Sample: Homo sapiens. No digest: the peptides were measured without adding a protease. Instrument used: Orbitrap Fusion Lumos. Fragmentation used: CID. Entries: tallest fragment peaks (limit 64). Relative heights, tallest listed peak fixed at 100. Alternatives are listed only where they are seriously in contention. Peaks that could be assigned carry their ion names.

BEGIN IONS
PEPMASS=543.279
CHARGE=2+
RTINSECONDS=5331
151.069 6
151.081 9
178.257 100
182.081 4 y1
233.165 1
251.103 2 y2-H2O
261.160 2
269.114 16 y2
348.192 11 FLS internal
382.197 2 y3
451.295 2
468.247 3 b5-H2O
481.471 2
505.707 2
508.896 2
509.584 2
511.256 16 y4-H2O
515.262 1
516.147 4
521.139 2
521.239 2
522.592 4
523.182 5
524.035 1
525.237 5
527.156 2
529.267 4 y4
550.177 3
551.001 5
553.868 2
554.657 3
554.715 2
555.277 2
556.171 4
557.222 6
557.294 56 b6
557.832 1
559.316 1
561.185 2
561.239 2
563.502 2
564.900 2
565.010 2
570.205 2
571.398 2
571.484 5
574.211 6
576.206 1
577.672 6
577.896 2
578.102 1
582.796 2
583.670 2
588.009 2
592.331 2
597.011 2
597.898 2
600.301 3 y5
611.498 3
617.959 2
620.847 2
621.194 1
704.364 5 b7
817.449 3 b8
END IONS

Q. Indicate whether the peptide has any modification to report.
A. No, nothing to report.

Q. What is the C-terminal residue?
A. Tyrosine [Y].

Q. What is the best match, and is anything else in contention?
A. ETALAAFLSY
Conf.: 0.95
Alternative assignments: nothing close